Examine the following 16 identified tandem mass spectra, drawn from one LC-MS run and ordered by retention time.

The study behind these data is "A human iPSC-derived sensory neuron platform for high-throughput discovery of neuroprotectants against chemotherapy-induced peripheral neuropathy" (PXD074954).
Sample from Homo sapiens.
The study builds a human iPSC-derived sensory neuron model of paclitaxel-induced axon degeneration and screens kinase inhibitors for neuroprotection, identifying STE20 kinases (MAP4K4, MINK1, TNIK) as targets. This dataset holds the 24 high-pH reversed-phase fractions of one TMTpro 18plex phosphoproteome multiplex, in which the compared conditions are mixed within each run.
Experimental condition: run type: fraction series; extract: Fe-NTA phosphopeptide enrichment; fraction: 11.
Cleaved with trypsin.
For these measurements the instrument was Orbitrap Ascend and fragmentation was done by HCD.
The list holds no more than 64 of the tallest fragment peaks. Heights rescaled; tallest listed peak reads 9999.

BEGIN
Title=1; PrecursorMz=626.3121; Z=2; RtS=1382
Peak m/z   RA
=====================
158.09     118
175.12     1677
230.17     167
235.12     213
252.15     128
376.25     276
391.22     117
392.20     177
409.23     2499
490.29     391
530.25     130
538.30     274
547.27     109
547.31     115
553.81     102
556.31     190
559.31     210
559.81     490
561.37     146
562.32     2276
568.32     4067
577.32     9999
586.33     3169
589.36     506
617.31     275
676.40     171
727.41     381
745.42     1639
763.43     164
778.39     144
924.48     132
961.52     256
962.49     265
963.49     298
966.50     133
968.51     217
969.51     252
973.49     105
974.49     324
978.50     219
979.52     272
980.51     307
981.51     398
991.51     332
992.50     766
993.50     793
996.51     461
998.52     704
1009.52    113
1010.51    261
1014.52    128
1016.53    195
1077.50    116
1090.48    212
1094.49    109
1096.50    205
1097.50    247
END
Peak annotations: 175.12 = y_1+; 409.23 = y_3+; 376.25 = b_1+; 490.29 = b_2+; 589.36 = b_3+; 676.40 = b_4+; 1077.50 = b_7+; 158.09 = y_1-NH3+; 391.22 = y_3-H2O+; 392.20 = y_3-NH3+; 778.39 = y_7-H3PO4+; 745.42 = b_5-H3PO4+; 979.52 = b_7-H3PO4+; 530.25 = b_7-H2O++; 561.37 = a_3+; 577.32 = p-H3PO4++; 617.31 = p-H2O++; 235.12 = internal PH
Ranking:
  [+304.2071]-ANVSS[+79.9663]PHR	0.98
Taxon: Homo sapiens
Residues the ladder does not order: P6-H7

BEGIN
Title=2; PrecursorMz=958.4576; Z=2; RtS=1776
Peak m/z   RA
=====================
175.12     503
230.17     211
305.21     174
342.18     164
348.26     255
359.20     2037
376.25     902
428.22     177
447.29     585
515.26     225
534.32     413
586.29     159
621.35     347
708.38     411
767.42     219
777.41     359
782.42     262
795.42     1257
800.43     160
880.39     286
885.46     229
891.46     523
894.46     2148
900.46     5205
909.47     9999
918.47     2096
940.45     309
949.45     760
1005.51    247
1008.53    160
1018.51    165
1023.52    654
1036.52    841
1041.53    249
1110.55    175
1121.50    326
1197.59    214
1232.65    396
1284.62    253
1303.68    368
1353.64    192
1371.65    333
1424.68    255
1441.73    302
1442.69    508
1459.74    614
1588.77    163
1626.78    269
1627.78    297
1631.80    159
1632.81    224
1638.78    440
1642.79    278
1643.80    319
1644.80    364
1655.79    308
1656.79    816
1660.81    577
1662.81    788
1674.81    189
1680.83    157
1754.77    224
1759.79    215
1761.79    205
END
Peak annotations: 175.12 = y_1+; 359.20 = y_3+; 880.39 = y_8+; 1121.50 = y_11+; 376.25 = b_1+; 447.29 = b_2+; 534.32 = b_3+; 621.35 = b_4+; 708.38 = b_5+; 795.42 = b_6+; 1036.52 = b_9+; 1232.65 = b_11+; 1303.68 = b_12+; 342.18 = y_3-NH3+; 428.22 = y_4-H3PO4+; 515.26 = y_5-H3PO4+; 586.29 = y_6-H3PO4+; 782.42 = y_8-H3PO4+; 1023.52 = y_11-H3PO4+; 1110.55 = y_12-H3PO4+; 1197.59 = y_13-H3PO4+; 1284.62 = y_14-H3PO4+; 1371.65 = y_15-H3PO4+; 1442.69 = y_16-H3PO4+; 777.41 = b_6-H2O+; 1018.51 = b_9-H2O+; 1459.74 = b_14-H3PO4+; 348.26 = a_1+; 767.42 = a_6+; 1008.53 = a_9+; 909.47 = p-H3PO4++; 949.45 = p-H2O++; 305.21 = intact tag
Ranking:
  [+304.2071]-AASSSSPGSPVASS[+79.9663]PSR	0.95
Taxon: Homo sapiens
Residues the ladder does not order: P7-S9, P10-V11, S13-S14, P15-S16

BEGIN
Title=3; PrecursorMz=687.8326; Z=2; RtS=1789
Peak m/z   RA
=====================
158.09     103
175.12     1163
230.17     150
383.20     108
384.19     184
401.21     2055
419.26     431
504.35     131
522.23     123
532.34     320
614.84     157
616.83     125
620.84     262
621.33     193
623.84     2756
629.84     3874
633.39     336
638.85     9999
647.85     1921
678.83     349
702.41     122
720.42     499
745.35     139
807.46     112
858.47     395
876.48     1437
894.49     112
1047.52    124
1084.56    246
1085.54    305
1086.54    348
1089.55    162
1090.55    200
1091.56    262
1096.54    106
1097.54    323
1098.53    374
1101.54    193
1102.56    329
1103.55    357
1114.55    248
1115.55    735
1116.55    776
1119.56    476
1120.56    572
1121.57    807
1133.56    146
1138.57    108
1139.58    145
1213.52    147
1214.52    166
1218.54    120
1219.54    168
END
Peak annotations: 175.12 = y_1+; 401.21 = y_3+; 419.26 = b_1+; 532.34 = b_2+; 633.39 = b_3+; 720.42 = b_4+; 807.46 = b_5+; 158.09 = y_1-NH3+; 383.20 = y_3-H2O+; 384.19 = y_3-NH3+; 745.35 = y_7-H3PO4+; 702.41 = b_4-H2O+; 876.48 = b_6-H3PO4+; 504.35 = a_2+; 638.85 = p-H3PO4++; 678.83 = p-H2O++
Ranking:
  [+304.2071]-NITSSS[+79.9663]PER	0.99
Taxon: Homo sapiens
Residues the ladder does not order: P7-E8

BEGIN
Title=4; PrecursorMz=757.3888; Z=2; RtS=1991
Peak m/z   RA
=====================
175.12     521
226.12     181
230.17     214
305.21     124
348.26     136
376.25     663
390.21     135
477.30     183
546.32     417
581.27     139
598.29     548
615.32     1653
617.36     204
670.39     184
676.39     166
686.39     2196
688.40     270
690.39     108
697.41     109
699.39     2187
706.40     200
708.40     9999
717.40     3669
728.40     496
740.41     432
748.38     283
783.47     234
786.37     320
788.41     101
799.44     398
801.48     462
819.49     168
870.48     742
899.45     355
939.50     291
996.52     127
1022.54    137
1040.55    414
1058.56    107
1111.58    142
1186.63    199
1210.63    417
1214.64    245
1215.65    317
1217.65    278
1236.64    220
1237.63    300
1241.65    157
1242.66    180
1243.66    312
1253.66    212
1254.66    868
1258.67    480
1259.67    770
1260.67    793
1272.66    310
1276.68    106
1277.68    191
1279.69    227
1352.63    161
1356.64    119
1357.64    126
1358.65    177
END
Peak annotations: 175.12 = y_1+; 390.21 = y_3+; 615.32 = y_5+; 728.40 = y_6+; 799.44 = y_7+; 870.48 = y_8+; 376.25 = b_1+; 477.30 = b_2+; 786.37 = b_5+; 899.45 = b_6+; 598.29 = y_5-NH3+; 939.50 = y_9-H3PO4+; 1040.55 = y_10-H3PO4+; 546.32 = b_3-H3PO4+; 617.36 = b_4-H3PO4+; 688.40 = b_5-H3PO4+; 801.48 = b_6-H3PO4+; 348.26 = a_1+; 708.40 = p-H3PO4++; 748.38 = p-H2O++; 226.12 = internal PQ; 305.21 = intact tag
Ranking:
  [+304.2071]-ATS[+79.9663]AALPQSQR	0.99
Taxon: Homo sapiens
Residues the ladder does not order: P7-Q8, S9-Q10

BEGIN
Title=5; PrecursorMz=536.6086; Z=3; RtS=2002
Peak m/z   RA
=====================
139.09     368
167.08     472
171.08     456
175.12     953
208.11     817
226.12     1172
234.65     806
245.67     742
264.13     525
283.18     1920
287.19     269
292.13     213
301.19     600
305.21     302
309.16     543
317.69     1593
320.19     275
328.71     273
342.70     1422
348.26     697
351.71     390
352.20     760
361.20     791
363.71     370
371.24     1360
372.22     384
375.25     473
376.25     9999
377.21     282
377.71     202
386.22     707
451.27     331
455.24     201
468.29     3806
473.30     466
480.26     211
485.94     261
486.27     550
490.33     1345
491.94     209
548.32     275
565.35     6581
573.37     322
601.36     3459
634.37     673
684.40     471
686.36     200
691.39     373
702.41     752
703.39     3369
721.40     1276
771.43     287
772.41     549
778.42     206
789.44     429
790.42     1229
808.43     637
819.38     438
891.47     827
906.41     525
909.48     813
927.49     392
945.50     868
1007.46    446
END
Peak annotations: 175.12 = y_1+; 371.24 = y_3+; 468.29 = y_4+; 234.65 = y_4++; 565.35 = y_5+; 283.18 = y_5++; 819.38 = y_7+; 906.41 = y_8+; 1007.46 = y_9+; 376.25 = b_1+; 473.30 = b_2+; 601.36 = b_3+; 702.41 = b_4+; 789.44 = b_5+; 451.27 = y_4-NH3+; 548.32 = y_5-NH3+; 634.37 = y_6-H3PO4+; 317.69 = y_6-H3PO4++; 721.40 = y_7-H3PO4+; 361.20 = y_7-H3PO4++; 808.43 = y_8-H3PO4+; 909.48 = y_9-H3PO4+; 455.24 = y_9-H3PO4++; 684.40 = b_4-H2O+; 771.43 = b_5-H2O+; 772.41 = b_5-NH3+; 945.50 = b_7-H3PO4+; 348.26 = a_1+; 573.37 = a_3+; 226.12 = internal PQ; 305.21 = intact tag
Ranking:
  [+304.2071]-APQTSSS[+79.9663]PPPVR	0.99
Taxon: Homo sapiens
Residues the ladder does not order: S6-S7, P10-V11

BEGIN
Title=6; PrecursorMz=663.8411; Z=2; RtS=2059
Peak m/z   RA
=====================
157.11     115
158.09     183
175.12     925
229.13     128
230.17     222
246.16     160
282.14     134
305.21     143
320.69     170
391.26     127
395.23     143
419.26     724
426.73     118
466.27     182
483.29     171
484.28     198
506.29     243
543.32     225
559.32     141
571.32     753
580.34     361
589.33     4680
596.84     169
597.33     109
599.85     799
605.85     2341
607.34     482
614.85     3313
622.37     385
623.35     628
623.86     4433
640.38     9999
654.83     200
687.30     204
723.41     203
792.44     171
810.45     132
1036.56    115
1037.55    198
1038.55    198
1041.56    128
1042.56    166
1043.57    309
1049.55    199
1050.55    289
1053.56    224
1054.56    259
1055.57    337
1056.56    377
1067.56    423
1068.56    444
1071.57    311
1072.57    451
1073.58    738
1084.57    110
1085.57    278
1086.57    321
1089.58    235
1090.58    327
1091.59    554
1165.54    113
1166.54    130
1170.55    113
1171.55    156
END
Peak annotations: 175.12 = y_1+; 246.16 = y_2+; 543.32 = y_5+; 640.38 = y_6+; 320.69 = y_6++; 419.26 = b_1+; 506.29 = b_2+; 687.30 = b_3+; 157.11 = y_1-H2O+; 158.09 = y_1-NH3+; 229.13 = y_2-NH3+; 622.37 = y_6-H2O+; 623.35 = y_6-NH3+; 723.41 = y_7-H3PO4+; 810.45 = y_8-H3PO4+; 589.33 = b_3-H3PO4+; 391.26 = a_1+; 614.85 = p-H3PO4++; 654.83 = p-H2O++; 282.14 = internal PPS; 395.23 = internal PPSL; 466.27 = internal PPSLA; 305.21 = intact tag
Ranking:
  [+304.2071]-NST[+79.9663]PPSLAR	0.99
Taxon: Homo sapiens
Residues the ladder does not order: P5-L7

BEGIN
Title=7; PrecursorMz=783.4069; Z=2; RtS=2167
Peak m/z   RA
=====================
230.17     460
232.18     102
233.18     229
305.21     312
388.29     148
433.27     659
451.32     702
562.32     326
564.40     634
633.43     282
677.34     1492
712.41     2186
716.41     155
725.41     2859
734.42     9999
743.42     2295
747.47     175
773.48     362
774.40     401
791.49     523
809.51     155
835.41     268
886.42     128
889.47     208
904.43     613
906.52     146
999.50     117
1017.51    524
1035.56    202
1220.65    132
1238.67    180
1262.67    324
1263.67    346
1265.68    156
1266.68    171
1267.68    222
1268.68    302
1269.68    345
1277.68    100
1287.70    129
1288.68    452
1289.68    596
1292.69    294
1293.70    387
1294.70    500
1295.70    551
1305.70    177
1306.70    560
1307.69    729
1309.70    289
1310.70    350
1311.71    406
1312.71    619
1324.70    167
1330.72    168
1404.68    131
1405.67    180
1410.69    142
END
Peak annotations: 451.32 = y_1+; 564.40 = y_2+; 889.47 = y_5+; 433.27 = b_1+; 562.32 = b_2+; 677.34 = b_3+; 835.41 = b_5+; 633.43 = y_3-H3PO4+; 791.49 = y_5-H3PO4+; 906.52 = y_6-H3PO4+; 1035.56 = y_7-H3PO4+; 904.43 = b_6-H3PO4+; 1017.51 = b_7-H3PO4+; 734.42 = p-H3PO4++; 774.40 = p-H2O++; 305.21 = intact tag
Ranking:
  [+304.2071]-QEDGTS[+79.9663]LK[+304.2071]	0.98
Taxon: Homo sapiens
Residues the ladder does not order: G4-T5

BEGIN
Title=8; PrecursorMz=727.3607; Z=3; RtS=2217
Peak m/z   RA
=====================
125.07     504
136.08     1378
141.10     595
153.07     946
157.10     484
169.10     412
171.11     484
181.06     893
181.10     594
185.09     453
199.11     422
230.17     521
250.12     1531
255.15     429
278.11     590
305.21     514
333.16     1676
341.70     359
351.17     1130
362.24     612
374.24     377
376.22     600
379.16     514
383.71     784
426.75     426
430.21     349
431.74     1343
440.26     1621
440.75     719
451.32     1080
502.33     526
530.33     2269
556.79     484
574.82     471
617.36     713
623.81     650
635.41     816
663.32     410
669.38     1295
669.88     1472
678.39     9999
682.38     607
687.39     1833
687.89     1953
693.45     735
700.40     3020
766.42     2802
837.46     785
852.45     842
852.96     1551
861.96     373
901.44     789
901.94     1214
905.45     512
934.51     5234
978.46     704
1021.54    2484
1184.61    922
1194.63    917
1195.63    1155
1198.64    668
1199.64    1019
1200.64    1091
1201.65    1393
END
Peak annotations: 440.26 = y_4+; 766.42 = y_7+; 383.71 = y_7++; 837.46 = y_8+; 934.51 = y_9+; 1021.54 = y_10+; 1184.61 = y_11+; 362.24 = b_1+; 530.33 = b_3+; 617.36 = b_4+; 255.15 = y_2-NH3+; 700.40 = b_5-H3PO4+; 978.46 = b_7-H2O+; 502.33 = a_3+; 136.08 = imm(Y); 305.21 = intact tag
Ranking:
  [+304.2071]-GPAST[+79.9663]PTYSPAPTQPAPR	0.95
Taxon: Homo sapiens
Residues the ladder does not order: P2-A3, T5-T7, P12-Q14, P15-R18

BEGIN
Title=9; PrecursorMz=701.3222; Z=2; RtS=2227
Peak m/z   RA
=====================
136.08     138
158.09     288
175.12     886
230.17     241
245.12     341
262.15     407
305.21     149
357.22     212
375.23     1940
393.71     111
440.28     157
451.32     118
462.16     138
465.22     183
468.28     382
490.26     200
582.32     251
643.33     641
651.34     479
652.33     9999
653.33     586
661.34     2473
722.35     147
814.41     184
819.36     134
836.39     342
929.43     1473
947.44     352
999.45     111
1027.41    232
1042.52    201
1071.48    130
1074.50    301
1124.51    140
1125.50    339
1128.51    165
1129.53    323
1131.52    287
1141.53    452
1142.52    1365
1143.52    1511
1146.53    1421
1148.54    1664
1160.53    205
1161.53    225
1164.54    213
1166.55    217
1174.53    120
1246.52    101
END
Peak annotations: 175.12 = y_1+; 262.15 = y_2+; 375.23 = y_3+; 490.26 = y_4+; 653.33 = y_5+; 468.28 = b_1+; 582.32 = b_2+; 1027.41 = b_5+; 158.09 = y_1-NH3+; 245.12 = y_2-NH3+; 357.22 = y_3-H2O+; 722.35 = y_6-H3PO4+; 836.39 = y_7-H3PO4+; 651.34 = b_3-H3PO4+; 814.41 = b_4-H3PO4+; 929.43 = b_5-H3PO4+; 1042.52 = b_6-H3PO4+; 440.28 = a_1+; 652.33 = p-H3PO4++; 136.08 = imm(Y); 305.21 = intact tag
Ranking:
  [+304.2071]-YNS[+79.9663]YDISR	0.99
Taxon: Homo sapiens
Residues the ladder does not order: none

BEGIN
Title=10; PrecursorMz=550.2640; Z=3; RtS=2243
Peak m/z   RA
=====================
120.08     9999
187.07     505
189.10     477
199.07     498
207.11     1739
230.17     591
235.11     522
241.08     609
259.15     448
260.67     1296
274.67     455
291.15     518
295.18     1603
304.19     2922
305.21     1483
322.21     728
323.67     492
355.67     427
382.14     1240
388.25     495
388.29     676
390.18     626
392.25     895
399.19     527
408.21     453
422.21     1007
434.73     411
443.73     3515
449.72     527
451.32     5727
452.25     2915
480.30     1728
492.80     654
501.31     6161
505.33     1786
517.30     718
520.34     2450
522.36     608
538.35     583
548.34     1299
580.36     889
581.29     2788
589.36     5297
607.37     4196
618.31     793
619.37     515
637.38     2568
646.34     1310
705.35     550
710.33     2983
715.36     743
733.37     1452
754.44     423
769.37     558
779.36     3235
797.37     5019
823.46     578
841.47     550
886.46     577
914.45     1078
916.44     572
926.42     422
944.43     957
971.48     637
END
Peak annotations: 451.32 = y_1+; 618.31 = y_2+; 705.35 = y_3+; 452.25 = b_1+; 581.29 = b_2+; 710.33 = b_3+; 797.37 = b_4+; 944.43 = b_5+; 520.34 = y_2-H3PO4+; 260.67 = y_2-H3PO4++; 607.37 = y_3-H3PO4+; 304.19 = y_3-H3PO4++; 754.44 = y_4-H3PO4+; 841.47 = y_5-H3PO4+; 517.30 = b_2-CH4SO+; 646.34 = b_3-CH4SO+; 733.37 = b_4-CH4SO+; 779.36 = b_4-H2O+; 926.42 = b_5-H2O+; 769.37 = a_4+; 916.44 = a_5+; 207.11 = internal SF-CO; 235.11 = internal SF; 120.08 = imm(F); 305.21 = intact tag
Ranking:
  [+304.2071]-M[+15.9949]EESFSS[+79.9663]K[+304.2071]	0.95
Taxon: Homo sapiens
Residues the ladder does not order: none

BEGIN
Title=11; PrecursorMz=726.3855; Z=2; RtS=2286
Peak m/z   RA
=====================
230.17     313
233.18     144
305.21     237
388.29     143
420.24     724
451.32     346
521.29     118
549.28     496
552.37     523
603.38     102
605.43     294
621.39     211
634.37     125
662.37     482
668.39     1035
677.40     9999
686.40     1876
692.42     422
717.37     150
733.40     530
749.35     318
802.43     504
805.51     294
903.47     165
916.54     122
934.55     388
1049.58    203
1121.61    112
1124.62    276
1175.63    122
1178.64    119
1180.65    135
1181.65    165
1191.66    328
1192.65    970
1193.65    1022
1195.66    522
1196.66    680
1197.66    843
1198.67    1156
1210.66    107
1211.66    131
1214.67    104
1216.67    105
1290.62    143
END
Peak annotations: 451.32 = y_1+; 552.37 = y_2+; 420.24 = b_1+; 549.28 = b_2+; 662.37 = b_3+; 733.40 = b_4+; 621.39 = y_3-H3PO4+; 692.42 = y_4-H3PO4+; 805.51 = y_5-H3PO4+; 934.55 = y_6-H3PO4+; 802.43 = b_5-H3PO4+; 521.29 = a_2+; 634.37 = a_3+; 677.40 = p-H3PO4++; 717.37 = p-H2O++; 305.21 = intact tag
Ranking:
  [+304.2071]-DELAS[+79.9663]TK[+304.2071]	0.99
Taxon: Homo sapiens
Residues the ladder does not order: none

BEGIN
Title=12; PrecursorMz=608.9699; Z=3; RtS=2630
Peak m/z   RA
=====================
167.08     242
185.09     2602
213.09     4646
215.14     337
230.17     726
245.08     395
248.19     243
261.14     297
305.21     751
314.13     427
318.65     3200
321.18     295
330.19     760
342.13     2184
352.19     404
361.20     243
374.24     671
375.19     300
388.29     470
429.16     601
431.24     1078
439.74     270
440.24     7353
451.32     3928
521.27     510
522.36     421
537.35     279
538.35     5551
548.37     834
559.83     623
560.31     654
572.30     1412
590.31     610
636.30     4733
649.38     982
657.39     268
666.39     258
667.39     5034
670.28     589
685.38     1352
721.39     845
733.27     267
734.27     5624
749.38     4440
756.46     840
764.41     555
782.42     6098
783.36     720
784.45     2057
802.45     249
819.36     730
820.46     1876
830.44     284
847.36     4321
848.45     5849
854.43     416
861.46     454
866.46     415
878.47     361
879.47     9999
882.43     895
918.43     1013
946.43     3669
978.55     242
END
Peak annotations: 451.32 = y_1+; 538.35 = y_2+; 667.39 = y_3+; 782.42 = y_4+; 879.47 = y_5+; 440.24 = y_5++; 978.55 = y_6+; 734.27 = b_3+; 847.36 = b_4+; 946.43 = b_5+; 649.38 = y_3-H2O+; 764.41 = y_4-H2O+; 861.46 = y_5-H2O+; 431.24 = y_5-H2O++; 521.27 = b_2-H3PO4+; 636.30 = b_3-H3PO4+; 670.28 = b_3-CH4SO+; 749.38 = b_4-H3PO4+; 783.36 = b_4-CH4SO+; 848.45 = b_5-H3PO4+; 882.43 = b_5-CH4SO+; 819.36 = a_4+; 918.43 = a_5+; 185.09 = internal PD-CO; 213.09 = internal PD; 245.08 = internal DE; 342.13 = internal PDE; 429.16 = internal PDES; 305.21 = intact tag
Ranking:
  [+304.2071]-S[+79.9663]M[+15.9949]DLVPDESK[+304.2071]	0.99
Taxon: Homo sapiens
Residues the ladder does not order: S1-D3

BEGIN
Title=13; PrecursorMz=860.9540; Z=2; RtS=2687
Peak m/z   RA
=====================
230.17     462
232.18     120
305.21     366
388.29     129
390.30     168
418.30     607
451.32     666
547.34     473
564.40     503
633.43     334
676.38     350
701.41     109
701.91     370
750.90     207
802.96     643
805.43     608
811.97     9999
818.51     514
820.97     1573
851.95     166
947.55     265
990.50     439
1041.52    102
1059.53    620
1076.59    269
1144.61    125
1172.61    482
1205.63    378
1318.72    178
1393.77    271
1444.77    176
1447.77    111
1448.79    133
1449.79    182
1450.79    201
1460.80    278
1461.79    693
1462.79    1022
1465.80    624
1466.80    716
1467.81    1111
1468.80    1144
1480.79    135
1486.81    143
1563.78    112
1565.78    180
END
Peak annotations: 451.32 = y_1+; 564.40 = y_2+; 418.30 = b_1+; 547.34 = b_2+; 676.38 = b_3+; 805.43 = b_4+; 990.50 = b_6+; 633.43 = y_3-H3PO4+; 818.51 = y_5-H3PO4+; 947.55 = y_6-H3PO4+; 1076.59 = y_7-H3PO4+; 1205.63 = y_8-H3PO4+; 1059.53 = b_7-H3PO4+; 1172.61 = b_8-H3PO4+; 390.30 = a_1+; 811.97 = p-H3PO4++; 851.95 = p-H2O++; 305.21 = intact tag
Ranking:
  [+304.2071]-LEEEGQS[+79.9663]LK[+304.2071]	0.99
Taxon: Homo sapiens
Residues the ladder does not order: G5-Q6

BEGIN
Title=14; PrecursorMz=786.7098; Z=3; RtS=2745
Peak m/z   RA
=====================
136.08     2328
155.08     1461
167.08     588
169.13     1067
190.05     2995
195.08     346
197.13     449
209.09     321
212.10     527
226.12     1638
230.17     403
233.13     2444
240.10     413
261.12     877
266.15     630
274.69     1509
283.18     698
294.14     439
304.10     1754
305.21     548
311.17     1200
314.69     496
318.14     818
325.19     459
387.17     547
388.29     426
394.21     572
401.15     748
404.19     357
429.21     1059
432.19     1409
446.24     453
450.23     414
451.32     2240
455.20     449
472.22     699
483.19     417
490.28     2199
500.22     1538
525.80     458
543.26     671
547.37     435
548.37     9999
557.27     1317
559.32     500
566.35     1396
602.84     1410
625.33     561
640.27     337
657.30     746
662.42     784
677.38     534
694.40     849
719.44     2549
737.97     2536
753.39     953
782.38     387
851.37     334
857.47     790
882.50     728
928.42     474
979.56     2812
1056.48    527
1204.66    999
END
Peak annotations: 451.32 = y_1+; 548.37 = y_2+; 274.69 = y_2++; 662.42 = y_3+; 719.44 = y_4+; 882.50 = y_5+; 979.56 = y_6+; 490.28 = y_6++; 525.80 = y_7++; 1204.66 = y_9+; 602.84 = y_9++; 190.05 = b_1+; 304.10 = b_2+; 401.15 = b_3+; 500.22 = b_4+; 240.10 = b_2-CH4SO+; 483.19 = b_4-NH3+; 928.42 = b_8-H3PO4+; 1056.48 = b_9-H3PO4+; 472.22 = a_4+; 155.08 = internal PG; 169.13 = internal PV-CO; 197.13 = internal PV; 212.10 = internal NP; 226.12 = internal QP; 233.13 = internal PY-CO; 261.12 = internal PY; 311.17 = internal NPV; 318.14 = internal PYG; 325.19 = internal PVQ; 432.19 = internal PYGN; 543.26 = internal PGAPYG; 136.08 = imm(Y); 305.21 = intact tag
Ranking:
  [+42.0106]-M[+15.9949]NPVYS[+79.9663]PVQPGAPYGNPK[+304.2071]	0.99
Taxon: Homo sapiens
Residues the ladder does not order: Y5-Q9, P10-G11

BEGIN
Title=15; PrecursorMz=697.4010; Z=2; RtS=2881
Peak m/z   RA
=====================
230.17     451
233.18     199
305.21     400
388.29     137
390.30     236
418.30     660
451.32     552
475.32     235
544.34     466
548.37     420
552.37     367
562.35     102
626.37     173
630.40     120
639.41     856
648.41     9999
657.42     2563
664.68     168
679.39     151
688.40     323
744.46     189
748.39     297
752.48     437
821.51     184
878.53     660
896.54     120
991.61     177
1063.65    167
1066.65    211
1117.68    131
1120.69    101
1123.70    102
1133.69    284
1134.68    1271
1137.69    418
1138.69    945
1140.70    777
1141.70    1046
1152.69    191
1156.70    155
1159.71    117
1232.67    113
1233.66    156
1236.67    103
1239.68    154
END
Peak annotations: 451.32 = y_1+; 552.37 = y_2+; 752.48 = y_4+; 418.30 = b_1+; 475.32 = b_2+; 821.51 = y_5-H3PO4+; 878.53 = y_6-H3PO4+; 544.34 = b_3-H3PO4+; 657.42 = b_4-H3PO4+; 744.46 = b_5-H3PO4+; 390.30 = a_1+; 648.41 = p-H3PO4++; 688.40 = p-H2O++; 305.21 = intact tag
Ranking:
  [+304.2071]-LGS[+79.9663]LSTK[+304.2071]	0.99
Taxon: Homo sapiens
Residues the ladder does not order: L4-S5

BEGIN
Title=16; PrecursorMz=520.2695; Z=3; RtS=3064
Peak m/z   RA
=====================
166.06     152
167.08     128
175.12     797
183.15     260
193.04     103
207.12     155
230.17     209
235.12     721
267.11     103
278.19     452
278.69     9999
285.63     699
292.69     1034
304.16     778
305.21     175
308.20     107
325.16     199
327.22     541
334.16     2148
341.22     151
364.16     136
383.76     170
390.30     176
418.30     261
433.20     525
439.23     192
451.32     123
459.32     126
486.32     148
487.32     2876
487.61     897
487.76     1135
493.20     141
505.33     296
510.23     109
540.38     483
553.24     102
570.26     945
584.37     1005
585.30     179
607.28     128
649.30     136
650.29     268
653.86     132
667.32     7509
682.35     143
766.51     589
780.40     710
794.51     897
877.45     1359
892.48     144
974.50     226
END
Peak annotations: 175.12 = y_1+; 304.16 = y_2+; 433.20 = y_3+; 570.26 = y_4+; 285.63 = y_4++; 667.32 = y_5+; 334.16 = y_5++; 780.40 = y_6+; 877.45 = y_7+; 439.23 = y_7++; 974.50 = y_8+; 487.76 = y_8++; 418.30 = b_1+; 585.30 = b_2+; 682.35 = b_3+; 892.48 = b_5+; 553.24 = y_4-NH3+; 649.30 = y_5-H2O+; 650.29 = y_5-NH3+; 325.16 = y_5-H2O++; 487.32 = b_2-H3PO4+; 584.37 = b_3-H3PO4+; 794.51 = b_5-H3PO4+; 390.30 = a_1+; 487.61 = p-H3PO4+++; 207.12 = internal PH-CO; 235.12 = internal PH; 267.11 = internal HE; 308.20 = internal PPL; 364.16 = internal PHE; 493.20 = internal PHEE; 305.21 = intact tag
Ranking:
  [+304.2071]-LS[+79.9663]PPLPHEER	0.99
Taxon: Homo sapiens
Residues the ladder does not order: none